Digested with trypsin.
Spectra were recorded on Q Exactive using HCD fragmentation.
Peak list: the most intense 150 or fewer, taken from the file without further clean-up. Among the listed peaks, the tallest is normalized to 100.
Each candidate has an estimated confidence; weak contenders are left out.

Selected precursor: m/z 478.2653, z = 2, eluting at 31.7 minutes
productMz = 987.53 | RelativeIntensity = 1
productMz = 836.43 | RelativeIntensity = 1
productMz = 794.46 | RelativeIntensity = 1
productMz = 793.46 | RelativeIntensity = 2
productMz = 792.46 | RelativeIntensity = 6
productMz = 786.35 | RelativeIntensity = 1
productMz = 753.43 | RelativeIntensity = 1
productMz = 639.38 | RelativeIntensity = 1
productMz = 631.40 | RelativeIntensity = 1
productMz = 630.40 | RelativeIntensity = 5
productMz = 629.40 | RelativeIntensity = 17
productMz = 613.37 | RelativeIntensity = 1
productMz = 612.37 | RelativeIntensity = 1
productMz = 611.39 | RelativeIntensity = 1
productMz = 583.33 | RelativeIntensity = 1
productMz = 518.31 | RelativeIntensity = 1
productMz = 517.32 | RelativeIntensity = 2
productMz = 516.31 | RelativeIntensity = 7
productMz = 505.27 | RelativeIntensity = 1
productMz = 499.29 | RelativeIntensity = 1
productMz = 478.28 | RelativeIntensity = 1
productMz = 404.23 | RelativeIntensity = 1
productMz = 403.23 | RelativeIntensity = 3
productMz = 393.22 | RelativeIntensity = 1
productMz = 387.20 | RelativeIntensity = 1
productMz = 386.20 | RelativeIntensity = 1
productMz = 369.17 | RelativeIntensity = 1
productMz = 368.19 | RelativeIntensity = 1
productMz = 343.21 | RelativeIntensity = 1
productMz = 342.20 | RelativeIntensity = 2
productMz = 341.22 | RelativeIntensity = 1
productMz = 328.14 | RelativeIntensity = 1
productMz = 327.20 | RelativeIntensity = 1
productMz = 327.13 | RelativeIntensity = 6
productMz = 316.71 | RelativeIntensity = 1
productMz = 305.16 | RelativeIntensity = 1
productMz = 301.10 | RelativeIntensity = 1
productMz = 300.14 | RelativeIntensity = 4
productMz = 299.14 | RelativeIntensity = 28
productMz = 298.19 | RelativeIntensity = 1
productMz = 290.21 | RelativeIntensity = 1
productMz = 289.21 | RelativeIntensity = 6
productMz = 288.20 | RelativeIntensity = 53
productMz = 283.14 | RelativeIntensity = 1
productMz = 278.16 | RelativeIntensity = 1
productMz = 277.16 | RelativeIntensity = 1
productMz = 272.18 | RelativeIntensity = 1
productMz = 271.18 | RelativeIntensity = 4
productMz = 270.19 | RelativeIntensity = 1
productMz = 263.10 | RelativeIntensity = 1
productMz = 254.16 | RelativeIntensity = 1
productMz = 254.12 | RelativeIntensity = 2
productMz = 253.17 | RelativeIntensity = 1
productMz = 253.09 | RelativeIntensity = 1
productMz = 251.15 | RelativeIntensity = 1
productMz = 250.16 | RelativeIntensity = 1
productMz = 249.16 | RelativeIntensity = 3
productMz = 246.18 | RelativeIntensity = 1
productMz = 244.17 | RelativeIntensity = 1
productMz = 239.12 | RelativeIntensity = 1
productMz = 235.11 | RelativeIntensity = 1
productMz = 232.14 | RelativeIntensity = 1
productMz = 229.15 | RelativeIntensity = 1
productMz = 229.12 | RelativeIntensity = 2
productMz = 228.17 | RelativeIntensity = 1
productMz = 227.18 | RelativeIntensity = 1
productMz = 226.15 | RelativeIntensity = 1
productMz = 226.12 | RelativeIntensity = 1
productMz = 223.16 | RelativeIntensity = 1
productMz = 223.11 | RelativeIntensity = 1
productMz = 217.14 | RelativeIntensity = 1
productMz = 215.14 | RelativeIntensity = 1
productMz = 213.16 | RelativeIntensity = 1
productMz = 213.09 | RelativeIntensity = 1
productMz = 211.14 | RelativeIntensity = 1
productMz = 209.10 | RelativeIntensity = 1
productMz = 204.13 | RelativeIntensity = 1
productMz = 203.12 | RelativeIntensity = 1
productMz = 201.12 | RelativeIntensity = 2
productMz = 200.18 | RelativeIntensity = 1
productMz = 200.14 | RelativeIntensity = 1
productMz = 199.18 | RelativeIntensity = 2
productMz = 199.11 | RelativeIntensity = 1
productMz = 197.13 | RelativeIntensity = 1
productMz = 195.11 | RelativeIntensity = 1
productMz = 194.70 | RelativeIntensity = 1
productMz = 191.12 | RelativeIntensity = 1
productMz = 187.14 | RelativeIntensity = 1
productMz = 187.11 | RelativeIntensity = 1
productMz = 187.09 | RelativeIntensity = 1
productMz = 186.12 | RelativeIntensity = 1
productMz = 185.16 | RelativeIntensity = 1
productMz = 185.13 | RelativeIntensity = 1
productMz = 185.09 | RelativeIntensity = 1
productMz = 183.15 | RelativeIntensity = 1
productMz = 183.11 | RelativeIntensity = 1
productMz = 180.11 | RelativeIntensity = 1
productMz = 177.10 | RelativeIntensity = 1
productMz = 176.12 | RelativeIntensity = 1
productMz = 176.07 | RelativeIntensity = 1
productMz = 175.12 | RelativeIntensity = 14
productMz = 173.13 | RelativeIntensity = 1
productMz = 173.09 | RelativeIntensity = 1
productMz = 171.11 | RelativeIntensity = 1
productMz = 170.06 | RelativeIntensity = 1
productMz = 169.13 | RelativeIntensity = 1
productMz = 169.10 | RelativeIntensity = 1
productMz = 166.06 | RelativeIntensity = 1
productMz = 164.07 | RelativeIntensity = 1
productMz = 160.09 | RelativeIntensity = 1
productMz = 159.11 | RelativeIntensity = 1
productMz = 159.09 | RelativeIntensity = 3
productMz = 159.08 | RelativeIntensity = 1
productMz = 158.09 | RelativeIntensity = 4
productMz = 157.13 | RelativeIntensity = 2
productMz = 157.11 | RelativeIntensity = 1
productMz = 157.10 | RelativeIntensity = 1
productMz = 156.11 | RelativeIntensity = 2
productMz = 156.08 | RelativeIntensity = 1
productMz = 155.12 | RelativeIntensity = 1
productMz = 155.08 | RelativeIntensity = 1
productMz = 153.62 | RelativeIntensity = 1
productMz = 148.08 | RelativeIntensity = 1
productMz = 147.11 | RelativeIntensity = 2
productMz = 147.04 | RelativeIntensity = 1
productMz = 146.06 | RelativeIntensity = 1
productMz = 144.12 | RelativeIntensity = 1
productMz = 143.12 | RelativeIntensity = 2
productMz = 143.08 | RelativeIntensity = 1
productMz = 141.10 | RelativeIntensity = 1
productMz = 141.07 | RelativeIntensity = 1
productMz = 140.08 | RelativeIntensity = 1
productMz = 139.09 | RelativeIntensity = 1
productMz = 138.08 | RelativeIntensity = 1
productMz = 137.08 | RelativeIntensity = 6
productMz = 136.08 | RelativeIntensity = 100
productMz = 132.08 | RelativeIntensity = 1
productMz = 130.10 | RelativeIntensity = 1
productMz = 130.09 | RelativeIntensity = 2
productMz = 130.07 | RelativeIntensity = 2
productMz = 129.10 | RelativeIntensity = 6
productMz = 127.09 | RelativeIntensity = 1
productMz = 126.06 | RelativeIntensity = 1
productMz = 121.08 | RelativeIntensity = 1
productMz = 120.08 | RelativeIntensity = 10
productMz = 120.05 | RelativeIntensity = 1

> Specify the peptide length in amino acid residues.
The peptide has 7 residues.

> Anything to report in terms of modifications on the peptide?
Negative.

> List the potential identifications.
YYILDLR (prob. 0.99)

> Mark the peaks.
y_1 +R at 175.12, y_2 +L at 288.20, y_3 +D at 403.23, y_4 +L at 516.31, y_5 +I at 629.40, y_6 +Y at 792.46, b_2 +YY at 327.13, y_1-18 at 157.11, y_1-17 at 158.09, y_2-18 at 270.19, y_2-17 at 271.18, y_3-17 at 386.20, y_4-17 at 499.29, y_5-18 at 611.39, y_5-17 at 612.37, a_2 at 299.14, int. IL-28 at 199.18, int. LD-28 at 201.12, int. IL at 227.18, int. LD at 229.12, int. YI-28 at 249.16, int. YI at 277.16, int. ILD at 342.20, int. YILD at 505.27, Y immonium at 136.08, Y immonium+i at 137.08, Y immonium+2i at 138.08, y_1+i at 176.12, int. IL-28+i at 200.18, int. YI-28+i at 250.16, y_2-17+i at 272.18, y_2+i at 289.21, y_2+2i at 290.21, a_2+i at 300.14, b_2+i at 328.14, int. ILD+i at 343.21, y_3-17+i at 387.20, y_3+i at 404.23, y_4+i at 517.32, y_5+i at 630.40, y_5+2i at 631.40, y_6+i at 793.46, y_6+2i at 794.46

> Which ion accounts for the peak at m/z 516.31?
That's y_4 at m/z 516.31, in other words the last 4 residues (LDLR), charge 1+.